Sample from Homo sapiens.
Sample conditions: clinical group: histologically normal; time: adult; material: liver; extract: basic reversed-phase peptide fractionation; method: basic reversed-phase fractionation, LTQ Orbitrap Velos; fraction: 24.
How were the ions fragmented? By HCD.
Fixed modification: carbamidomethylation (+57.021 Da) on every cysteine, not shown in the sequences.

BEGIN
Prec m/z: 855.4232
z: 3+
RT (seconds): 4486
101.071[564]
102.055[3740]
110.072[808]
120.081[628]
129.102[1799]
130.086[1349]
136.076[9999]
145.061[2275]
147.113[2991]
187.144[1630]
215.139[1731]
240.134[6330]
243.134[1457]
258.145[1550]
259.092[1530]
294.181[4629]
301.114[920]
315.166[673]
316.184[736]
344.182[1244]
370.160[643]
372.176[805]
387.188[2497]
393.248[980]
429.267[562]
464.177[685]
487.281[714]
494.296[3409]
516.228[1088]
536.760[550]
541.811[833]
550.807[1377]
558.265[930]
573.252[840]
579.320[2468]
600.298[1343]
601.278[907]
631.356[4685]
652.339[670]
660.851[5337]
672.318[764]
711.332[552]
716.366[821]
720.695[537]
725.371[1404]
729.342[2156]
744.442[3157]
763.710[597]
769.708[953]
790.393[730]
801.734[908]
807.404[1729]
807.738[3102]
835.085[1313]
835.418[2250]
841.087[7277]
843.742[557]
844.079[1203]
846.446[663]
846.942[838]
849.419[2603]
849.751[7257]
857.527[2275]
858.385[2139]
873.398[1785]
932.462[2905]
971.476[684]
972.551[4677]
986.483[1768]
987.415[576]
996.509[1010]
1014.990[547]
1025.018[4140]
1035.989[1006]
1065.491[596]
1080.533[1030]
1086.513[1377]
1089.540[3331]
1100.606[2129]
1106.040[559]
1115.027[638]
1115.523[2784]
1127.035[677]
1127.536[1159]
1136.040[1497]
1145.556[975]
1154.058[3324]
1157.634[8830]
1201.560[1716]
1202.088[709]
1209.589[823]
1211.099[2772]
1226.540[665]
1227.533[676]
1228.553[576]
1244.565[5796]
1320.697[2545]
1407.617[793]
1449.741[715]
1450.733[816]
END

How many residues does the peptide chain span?
Residue count: 22.

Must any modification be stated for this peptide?
Yes. The peptide carries the following: carbamylation on the N-terminus.

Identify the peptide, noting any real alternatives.
* (carb)-TLEEGKGDLEEYGQDLLHTVFK | 0.99

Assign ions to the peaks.
101.07 = imm Q; 102.06 = imm E; 110.07 = imm H; 120.08 = imm F; 129.10 = y1-H2O+; 130.09 = y1-NH3+; 136.08 = imm Y; 145.06 = b1+; 147.11 = y1+; 215.14 = int(LE-CO); 240.13 = b2-H2O+; 243.13 = int(LE); 258.15 = b2+; 259.09 = int(EE); 294.18 = y2+; 301.11 = int(GQD); 315.17 = int(EGK); 316.18 = y5++; 372.18 = int(LEE); 387.19 = b3+; 393.25 = y3+; 429.27 = y7++; 464.18 = int(YGQD); 494.30 = y4+; 516.23 = b4+; 541.81 = y9-H2O++; 550.81 = y9++; 558.27 = b10++; 573.25 = b5+; 579.32 = y10++; 631.36 = y5+; 652.34 = y11-NH3++; 660.85 = y11++; 716.37 = y12-H2O++; 725.37 = y12++; 744.44 = y6+; 769.71 = y20+++; 807.40 = y21+++; 807.74 = y21+++ M+1; 846.45 = y14++; 846.94 = y14++ M+1; 849.42 = prec-H2O+++; 849.75 = prec-NH3+++; 857.53 = y7+; 873.40 = b8+; 932.46 = y16++; 972.55 = y8+; 986.48 = b9+; 996.51 = y17++; 1025.02 = y18++; 1035.99 = b18++; 1080.53 = y19-H2O++; 1086.51 = b19++; 1089.54 = y19++; 1100.61 = y9+; 1115.52 = b10+; 1127.04 = b20-H2O++; 1127.54 = b20-NH3++; 1136.04 = b20++; 1145.56 = y20-NH3++; 1154.06 = y20++; 1157.63 = y10+; 1202.09 = y21-NH3++; 1209.59 = b21++; 1226.54 = b11-H2O+; 1227.53 = b11-NH3+; 1244.57 = b11+; 1320.70 = y11+; 1407.62 = b12+; 1449.74 = y12+; 1450.73 = y12+ M+1